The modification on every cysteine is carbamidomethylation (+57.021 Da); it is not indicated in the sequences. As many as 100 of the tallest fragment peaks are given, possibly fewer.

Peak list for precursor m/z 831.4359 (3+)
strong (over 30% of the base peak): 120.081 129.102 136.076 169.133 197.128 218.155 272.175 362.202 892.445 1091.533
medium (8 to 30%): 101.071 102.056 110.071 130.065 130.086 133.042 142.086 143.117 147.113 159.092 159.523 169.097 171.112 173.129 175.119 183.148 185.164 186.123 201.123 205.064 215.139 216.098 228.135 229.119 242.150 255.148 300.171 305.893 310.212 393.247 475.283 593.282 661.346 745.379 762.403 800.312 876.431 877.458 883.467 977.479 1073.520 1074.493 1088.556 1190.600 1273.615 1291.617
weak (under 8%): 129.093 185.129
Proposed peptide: WILQM(ox)GFPVITVNTNTGEISQK (almost certain)
Matched intensity: 65%
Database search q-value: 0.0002
Protein: Aminopeptidase N (Anpep, P97449)
Neutral mass: 2491.286 Da
Stretches of unproven order: W1-I2, L3-G6, P8-V9, I10-T11, G17-E18, S20-Q21
Assigned peaks: 101.07 -> imm(Q), 102.06 -> imm(E), 120.08 -> imm(F), 129.10 -> y1-H2O, 130.09 -> y1-NH3, 147.11 -> y1, 159.09 -> imm(W), 169.13 -> int PV-CO, 173.13 -> int TV-CO, 197.13 -> int PV, 201.12 -> int TV, 205.06 -> int M(ox)G, 215.14 -> int IT, 216.10 -> int NT, 242.15 -> int LQ, 272.18 -> a2, 300.17 -> b2, 310.21 -> int PVI, 362.20 -> y3, 475.28 -> y4, 661.35 -> y6, 745.38 -> b6, 762.40 -> y7, 876.43 -> y8, 892.45 -> b7, 977.48 -> y9, 1073.52 -> y10-H2O, 1074.49 -> y10-NH3, 1088.56 -> b9, 1091.53 -> y10, 1190.60 -> y11, 1273.62 -> y12-H2O

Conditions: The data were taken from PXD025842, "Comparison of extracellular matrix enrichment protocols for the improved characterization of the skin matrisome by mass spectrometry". Organism: Mus musculus. The peptides result from digestion with trypsin. Spectrometer: Q Exactive HF.